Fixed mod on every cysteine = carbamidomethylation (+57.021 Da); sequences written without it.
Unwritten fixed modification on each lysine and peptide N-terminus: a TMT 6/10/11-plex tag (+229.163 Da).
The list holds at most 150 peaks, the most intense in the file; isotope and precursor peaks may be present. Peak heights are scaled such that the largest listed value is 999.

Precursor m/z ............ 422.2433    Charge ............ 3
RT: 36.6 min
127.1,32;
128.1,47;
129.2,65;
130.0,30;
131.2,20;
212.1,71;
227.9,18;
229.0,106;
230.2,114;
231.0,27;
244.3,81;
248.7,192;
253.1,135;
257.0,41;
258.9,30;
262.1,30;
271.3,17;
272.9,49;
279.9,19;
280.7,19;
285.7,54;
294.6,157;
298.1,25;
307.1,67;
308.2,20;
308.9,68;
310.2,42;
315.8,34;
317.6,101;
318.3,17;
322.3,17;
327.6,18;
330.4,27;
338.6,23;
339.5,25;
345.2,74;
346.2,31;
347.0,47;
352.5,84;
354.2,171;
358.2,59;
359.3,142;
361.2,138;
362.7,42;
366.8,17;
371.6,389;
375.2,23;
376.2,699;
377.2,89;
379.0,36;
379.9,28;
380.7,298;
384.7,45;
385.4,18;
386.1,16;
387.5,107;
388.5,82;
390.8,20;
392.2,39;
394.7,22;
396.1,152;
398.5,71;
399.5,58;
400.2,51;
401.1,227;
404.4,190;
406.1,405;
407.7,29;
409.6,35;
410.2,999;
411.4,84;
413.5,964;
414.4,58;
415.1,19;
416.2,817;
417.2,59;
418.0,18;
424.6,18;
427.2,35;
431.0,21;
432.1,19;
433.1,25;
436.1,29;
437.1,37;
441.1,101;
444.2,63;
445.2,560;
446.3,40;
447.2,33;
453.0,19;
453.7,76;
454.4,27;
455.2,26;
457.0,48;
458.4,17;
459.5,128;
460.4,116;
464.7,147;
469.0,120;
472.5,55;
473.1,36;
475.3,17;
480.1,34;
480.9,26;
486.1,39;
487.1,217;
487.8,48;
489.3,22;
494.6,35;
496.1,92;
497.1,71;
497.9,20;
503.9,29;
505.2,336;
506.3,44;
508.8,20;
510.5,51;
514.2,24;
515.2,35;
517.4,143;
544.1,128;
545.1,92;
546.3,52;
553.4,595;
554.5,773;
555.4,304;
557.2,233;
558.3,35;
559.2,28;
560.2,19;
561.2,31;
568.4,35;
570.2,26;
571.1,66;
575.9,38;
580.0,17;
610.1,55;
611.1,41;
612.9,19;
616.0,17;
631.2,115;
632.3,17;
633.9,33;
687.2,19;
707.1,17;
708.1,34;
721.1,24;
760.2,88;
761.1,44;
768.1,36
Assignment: NISSEEK, probability 95%
Formula: C48[13C]8H95N11[15N]2O19
Explained intensity: 22%
Bond coverage: 4 of 6
Species: Mus musculus
Order taken from the database: N1-S3
Peak identities:
| m/z | ion |
|---|---|
| 317.6 | y3^2+ |
| 359.3 | y1-NH3 |
| 361.2 | y4^2+ |
| 376.2 | y1 |
| 377.2 | y1 13C |
| 380.7 | b5^2+ |
| 416.2 | precursor-H2O^3+ |
| 445.2 | b6^2+ |
| 505.2 | y2 |
| 506.3 | y2 13C |
| 631.2 | b4 |
| 632.3 | b4 13C |

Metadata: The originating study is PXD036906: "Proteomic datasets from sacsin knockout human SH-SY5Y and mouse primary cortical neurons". The sample material stems from Mus musculus. Digestion enzyme: trypsin. The fragments were produced by CID. Fragment masses are of low resolution, good to about 0.5 m/z.